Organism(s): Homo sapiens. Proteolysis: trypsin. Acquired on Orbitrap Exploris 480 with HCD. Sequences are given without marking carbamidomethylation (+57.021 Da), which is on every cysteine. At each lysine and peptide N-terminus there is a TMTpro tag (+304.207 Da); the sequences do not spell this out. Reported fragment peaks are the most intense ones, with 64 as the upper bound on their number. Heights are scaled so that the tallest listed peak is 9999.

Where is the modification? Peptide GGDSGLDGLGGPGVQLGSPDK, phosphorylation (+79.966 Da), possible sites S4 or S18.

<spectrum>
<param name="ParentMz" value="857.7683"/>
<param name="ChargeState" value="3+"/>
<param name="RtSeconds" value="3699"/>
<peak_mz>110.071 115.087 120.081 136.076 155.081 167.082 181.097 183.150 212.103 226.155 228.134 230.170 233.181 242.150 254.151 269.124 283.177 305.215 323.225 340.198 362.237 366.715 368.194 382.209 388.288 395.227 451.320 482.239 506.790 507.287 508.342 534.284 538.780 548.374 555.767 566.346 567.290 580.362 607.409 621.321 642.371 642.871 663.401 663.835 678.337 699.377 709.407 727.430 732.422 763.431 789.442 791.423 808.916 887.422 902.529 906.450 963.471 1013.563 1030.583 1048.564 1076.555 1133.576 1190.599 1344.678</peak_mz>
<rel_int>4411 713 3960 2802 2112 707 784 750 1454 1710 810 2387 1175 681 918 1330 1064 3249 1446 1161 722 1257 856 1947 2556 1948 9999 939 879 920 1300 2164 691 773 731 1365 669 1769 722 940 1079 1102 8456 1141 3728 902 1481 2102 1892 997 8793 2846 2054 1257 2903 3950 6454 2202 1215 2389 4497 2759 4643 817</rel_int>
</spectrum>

Judged by b8 at 963.471, b9 at 1076.555 and b11 at 1190.599, the fit is to S18 and not to S4. It sits on S18: GGDSGLDGLGGPGVQLGS(+79.97)PDK.

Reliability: secure
Identified fragments:
155.081	internal GP
212.103	internal GGP
228.134	internal VQ
242.150	internal QL
254.151	internal PGV
269.124	internal GGPG
305.215	tag ion
362.237	b1
366.715	y4-H3PO4++
382.209	internal PGVQ
395.227	y5-H3PO4++
451.320	y1
534.284	b3
566.346	y2
621.321	b4
642.371	y10-H3PO4++
642.871	y10-H3PO4++ 13C
663.401	y3
678.337	b5
732.422	y4-H3PO4
763.431	a6
789.442	y5-H3PO4
791.423	b6
887.422	y5
902.529	y6-H3PO4
906.450	b7
963.471	b8
1030.583	y7-H3PO4
1048.564	a9
1076.555	b9
1133.576	b10
1190.599	b11
1344.678	b13